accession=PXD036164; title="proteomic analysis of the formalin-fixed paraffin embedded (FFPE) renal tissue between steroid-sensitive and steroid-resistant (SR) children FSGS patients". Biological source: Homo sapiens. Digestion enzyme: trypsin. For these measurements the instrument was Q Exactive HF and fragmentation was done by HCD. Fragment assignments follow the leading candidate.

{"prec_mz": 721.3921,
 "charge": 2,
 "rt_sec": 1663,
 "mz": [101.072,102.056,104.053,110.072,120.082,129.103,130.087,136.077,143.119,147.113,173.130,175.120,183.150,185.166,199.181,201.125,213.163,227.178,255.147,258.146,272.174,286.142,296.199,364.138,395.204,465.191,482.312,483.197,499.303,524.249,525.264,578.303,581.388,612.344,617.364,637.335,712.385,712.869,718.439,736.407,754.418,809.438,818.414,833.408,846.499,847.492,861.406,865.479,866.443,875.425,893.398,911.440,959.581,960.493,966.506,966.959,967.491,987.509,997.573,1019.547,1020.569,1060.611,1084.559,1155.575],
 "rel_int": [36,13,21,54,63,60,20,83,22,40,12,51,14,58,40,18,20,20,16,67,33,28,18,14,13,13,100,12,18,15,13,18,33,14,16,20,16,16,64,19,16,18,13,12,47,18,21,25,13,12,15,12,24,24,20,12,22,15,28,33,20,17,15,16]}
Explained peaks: 175.120 = y1; 272.174 = y2; 482.312 = y4; 581.388 = y5; 718.439 = y6; 846.499 = y7; 959.581 = y8; 1060.611 = y9; 612.344 = y10 2+; 483.197 = b4; 861.406 = b7; 255.147 = y2-NH3; 364.138 = b3-H2O; 465.191 = b4-H2O; 833.408 = a7; 712.385 = parent-H2O 2+; 712.869 = parent-NH3 2+; 101.072 = imm. Q; 104.053 = imm. M; 110.072 = imm. H; 136.077 = imm. Y
Peptide candidates:
- MSYTLQHVPIPR (99%)
Formula: C65H104N18O17S
Precursor mass error: +10.3 ppm
Bonds covered: 9 of 11
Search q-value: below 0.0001
From protein: Glycine N-acyltransferase (GLYAT, Q6IB77)
Position in protein: 275-286
Observed mass: 1440.770 Da
Residues the ladder does not order: M1-S2, P9-I10